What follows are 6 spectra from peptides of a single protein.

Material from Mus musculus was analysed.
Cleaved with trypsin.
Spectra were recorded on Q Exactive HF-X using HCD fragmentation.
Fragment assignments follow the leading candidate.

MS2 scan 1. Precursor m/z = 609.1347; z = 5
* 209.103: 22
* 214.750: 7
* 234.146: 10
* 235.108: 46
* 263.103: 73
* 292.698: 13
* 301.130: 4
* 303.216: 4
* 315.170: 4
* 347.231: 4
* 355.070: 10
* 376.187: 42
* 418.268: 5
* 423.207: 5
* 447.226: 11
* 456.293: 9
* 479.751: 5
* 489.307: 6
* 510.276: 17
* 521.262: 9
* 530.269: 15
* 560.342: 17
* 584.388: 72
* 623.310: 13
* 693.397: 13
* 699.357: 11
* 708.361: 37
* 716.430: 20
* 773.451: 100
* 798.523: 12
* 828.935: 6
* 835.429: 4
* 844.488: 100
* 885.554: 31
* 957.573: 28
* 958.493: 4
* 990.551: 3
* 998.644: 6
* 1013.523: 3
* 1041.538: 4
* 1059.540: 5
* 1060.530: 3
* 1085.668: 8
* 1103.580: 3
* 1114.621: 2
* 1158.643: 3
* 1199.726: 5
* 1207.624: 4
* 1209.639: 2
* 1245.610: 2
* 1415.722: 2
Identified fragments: b2 (209.103); y5 2+ (292.698); y2 (303.216); int(NSL) (315.170); b8 2+ (423.207); b9 2+ (479.751); b14 3+ (510.276); b10-H2O 2+ (521.262); b10 2+ (530.269); y5 (584.388); b11 2+ (623.310); y12 2+ (693.397); b13-H2O 2+ (699.357); b13 2+ (708.361); y7 (798.523); b15 2+ (828.935); y8 (885.554); b9 (958.493); y9 (998.644); b18-H2O 2+ (1013.523); b10-H2O (1041.538); b10 (1059.540); y10 (1085.668); y20-H2O 2+ (1158.643); y11 (1199.726); b11 (1245.610); b13 (1415.722)
Interpretation: AHNGSLQHLTWLGLQWNSLSTLPAIRK - secure

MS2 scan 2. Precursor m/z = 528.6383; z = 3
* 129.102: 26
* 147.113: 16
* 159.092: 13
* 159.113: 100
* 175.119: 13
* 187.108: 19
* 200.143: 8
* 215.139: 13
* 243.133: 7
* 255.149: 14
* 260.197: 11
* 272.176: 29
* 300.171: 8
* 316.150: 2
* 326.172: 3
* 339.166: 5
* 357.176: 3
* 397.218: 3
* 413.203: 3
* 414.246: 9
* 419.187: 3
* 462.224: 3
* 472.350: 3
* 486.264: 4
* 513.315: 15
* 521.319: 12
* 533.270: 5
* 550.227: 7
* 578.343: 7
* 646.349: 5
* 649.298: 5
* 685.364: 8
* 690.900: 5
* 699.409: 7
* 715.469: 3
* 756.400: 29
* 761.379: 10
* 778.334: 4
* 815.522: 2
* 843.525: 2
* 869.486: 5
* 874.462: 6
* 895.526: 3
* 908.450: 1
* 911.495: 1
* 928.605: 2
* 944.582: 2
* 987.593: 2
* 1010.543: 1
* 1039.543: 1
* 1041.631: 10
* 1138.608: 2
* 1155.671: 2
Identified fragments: y1-H2O (129.102); y1 (147.113); a2 (159.113); b2 (187.108); int(EL-CO) (215.139); int(EL) (243.133); y2 (260.197); b3 (316.150); int(ELN-H2O) (339.166); int(ELN) (357.176); y4 (472.350); y9 2+ (521.319); y10 2+ (578.343); y12-NH3 2+ (690.900); y12 2+ (699.409); y6 (715.469); y7 (843.525); y8 (944.582); y9 (1041.631); y10 (1155.671)
Interpretation: SVELNPTQKDLVLK - secure

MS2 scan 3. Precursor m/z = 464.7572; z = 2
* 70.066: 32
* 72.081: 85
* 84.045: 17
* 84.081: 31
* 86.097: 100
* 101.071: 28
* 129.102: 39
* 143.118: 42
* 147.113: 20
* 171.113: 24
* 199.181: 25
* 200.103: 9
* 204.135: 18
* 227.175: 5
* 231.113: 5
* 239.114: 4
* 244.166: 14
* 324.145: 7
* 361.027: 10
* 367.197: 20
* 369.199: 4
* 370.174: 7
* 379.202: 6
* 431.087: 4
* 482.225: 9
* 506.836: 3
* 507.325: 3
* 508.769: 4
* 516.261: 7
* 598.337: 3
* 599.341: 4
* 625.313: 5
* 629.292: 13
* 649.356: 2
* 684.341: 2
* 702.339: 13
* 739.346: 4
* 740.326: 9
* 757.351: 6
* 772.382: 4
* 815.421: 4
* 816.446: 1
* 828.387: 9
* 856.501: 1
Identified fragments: imm(K-NH3) (84.081); imm(L/I) (86.097); y1-H2O (129.102); y1 (147.113); a2 (199.181); b2 (227.175); y3 (379.202); y4 (516.261); y5 (702.339); y6 (815.421)
Interpretation: ILWHTMK - secure

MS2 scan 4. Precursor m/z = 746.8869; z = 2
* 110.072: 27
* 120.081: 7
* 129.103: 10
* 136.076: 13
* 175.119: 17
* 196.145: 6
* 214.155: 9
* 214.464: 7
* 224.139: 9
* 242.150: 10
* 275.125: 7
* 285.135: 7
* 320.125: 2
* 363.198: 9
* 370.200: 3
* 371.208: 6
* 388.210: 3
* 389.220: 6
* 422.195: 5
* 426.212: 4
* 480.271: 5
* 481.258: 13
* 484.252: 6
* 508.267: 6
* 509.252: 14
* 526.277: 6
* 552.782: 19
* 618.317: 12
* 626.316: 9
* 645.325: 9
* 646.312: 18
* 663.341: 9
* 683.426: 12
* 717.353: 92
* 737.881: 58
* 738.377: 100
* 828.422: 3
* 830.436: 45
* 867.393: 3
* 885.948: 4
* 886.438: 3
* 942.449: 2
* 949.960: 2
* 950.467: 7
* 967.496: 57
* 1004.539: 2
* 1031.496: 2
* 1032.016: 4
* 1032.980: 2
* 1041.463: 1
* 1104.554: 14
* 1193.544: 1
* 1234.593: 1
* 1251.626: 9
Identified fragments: imm(H) (110.072); imm(F) (120.081); y1 (175.119); a2 (214.155); b2-H2O (224.139); b2 (242.150); int(HH) (275.125); int(FH) (285.135); y3 (363.198); b3-H2O (371.208); int(HHL) (388.210); b3 (389.220); int(FHH) (422.195); y8 2+ (484.252); b4-H2O (508.267); b4-NH3 (509.252); b4 (526.277); y9 2+ (552.782); y10 2+ (626.316); b5-H2O (645.325); b5-NH3 (646.312); b5 (663.341); y6 (717.353); p-H2O 2+ (737.881); p-NH3 2+ (738.377); y7 (830.436); y8-NH3 (950.467); y8 (967.496); y9 (1104.554); y10-NH3 (1234.593); y10 (1251.626)
Interpretation: QLFHHLPQETSR - secure

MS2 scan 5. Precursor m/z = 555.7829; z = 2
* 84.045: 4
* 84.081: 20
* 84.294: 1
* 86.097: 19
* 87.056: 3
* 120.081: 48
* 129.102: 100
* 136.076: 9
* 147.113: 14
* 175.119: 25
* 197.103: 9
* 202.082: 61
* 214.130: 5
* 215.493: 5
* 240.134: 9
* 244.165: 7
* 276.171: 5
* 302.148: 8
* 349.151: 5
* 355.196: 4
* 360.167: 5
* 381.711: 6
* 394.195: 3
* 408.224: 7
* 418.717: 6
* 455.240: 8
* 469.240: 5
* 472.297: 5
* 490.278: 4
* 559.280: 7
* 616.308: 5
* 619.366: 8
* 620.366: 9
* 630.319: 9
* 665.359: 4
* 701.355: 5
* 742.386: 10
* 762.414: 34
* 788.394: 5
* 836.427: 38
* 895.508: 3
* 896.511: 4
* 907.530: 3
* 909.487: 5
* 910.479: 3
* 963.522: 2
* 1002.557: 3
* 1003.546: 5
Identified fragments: imm(E-H2O) (84.045); imm(K-NH3) (84.081); imm(N) (87.056); imm(F) (120.081); y1-H2O (129.102); y1 (147.113); b2 (202.082); y2-H2O (276.171); b3 (349.151); int(PEK) (355.196); y6 2+ (381.711); y3 (408.224); y7 2+ (455.240); int(PEKN) (469.240); int(PEKNF) (616.308); y5 (665.359); y6 (762.414); y7 (909.487)
Interpretation: SNFPEKNFK - secure

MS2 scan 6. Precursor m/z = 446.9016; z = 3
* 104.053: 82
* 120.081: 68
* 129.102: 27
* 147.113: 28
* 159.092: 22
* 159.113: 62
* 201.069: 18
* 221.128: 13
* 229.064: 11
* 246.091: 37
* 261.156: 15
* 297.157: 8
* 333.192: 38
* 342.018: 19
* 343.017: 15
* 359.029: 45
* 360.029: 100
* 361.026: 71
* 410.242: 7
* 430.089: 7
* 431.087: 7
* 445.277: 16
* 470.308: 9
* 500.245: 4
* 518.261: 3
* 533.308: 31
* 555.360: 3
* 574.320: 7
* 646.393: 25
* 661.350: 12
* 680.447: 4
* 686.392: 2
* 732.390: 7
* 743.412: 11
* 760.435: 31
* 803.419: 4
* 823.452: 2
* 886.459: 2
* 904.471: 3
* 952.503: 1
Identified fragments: imm(F) (120.081); y1-H2O (129.102); y1 (147.113); a2 (159.113); y2 (261.156); y4 (445.277); b5-H2O (518.261); y5 (574.320); y6 (661.350); y7 (732.390); y8 (803.419); y9-H2O (886.459); y9 (904.471)
Interpretation: SVFTTAASELANK - secure

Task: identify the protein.
E3 SUMO-protein ligase RanBP2 (Ranbp2, Q9ERU9).